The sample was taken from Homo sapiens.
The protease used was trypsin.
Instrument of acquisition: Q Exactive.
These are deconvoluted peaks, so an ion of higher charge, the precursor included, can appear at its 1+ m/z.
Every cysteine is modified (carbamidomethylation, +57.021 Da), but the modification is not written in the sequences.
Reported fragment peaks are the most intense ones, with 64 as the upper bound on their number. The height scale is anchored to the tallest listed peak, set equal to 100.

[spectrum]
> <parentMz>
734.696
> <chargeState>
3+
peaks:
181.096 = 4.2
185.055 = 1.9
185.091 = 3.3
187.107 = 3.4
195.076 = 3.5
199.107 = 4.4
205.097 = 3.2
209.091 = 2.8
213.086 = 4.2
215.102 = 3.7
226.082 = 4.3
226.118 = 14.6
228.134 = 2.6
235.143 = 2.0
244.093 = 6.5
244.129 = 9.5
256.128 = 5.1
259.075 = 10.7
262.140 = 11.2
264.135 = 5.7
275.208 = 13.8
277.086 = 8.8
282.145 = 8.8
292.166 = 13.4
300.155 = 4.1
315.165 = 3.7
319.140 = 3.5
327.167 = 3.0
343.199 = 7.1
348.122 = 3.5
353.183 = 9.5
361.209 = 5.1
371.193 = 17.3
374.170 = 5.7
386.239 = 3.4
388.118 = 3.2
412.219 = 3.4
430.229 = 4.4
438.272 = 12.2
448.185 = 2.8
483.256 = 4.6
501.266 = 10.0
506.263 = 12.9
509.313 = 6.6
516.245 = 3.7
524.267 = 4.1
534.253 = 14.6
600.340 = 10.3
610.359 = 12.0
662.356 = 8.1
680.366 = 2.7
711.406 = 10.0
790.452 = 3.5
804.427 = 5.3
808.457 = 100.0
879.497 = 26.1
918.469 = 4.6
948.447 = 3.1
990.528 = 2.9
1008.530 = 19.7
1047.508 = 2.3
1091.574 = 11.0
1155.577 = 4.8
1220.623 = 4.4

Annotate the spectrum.
y2 (275.208) | y3 (438.272) | y4 (509.313) | y5 (610.359) | y6 (711.406) | y7 (808.457) | y8 (879.497) | y9 (1008.530) | y10 (1155.577) | b2 (215.102) | b3 (343.199) | b4 (430.229) | b5 (501.266) | b6 (600.340) | b8 (804.427) | b9 (918.469) | b10 (1047.508) | b10++ (524.267) | y7-H2O (790.452) | y9-H2O (990.528) | y10-CH4SO (1091.574) | y11-CH4SO (1220.623) | b4-H2O (412.219) | b5-H2O (483.256) | a2 (187.107) | int PT-H2O (181.096) | int PT (199.107) | int GF (205.097) | int NE-H2O (226.082) | int AVG (228.134) | int NE (244.093) | int DK (244.129) | int EM(ox)-H2O (259.075) | int EM(ox) (277.086) | int PTT-H2O (282.145) | int YK (292.166) | int PTT (300.155) | int SAVG (315.165) | int GFN (319.140) | int M(ox)EA (348.122) | int APTT (371.193) | int KSAV (386.239) | int GFNE (448.185) | int PTTAYK (662.356)

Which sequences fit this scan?
VDKSAVGFNEM(ox)EAPTTAYKK (0.99)

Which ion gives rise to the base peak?
For m/z 808.457, the assignment is y7: the last 7 residues (PTTAYKK), charge 1+.

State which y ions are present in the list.
y2, y3, y4, y5, y6, y7, y8, y9 and y10.

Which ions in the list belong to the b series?
b2, b3, b4, b5, b6, b8, b9 and b10.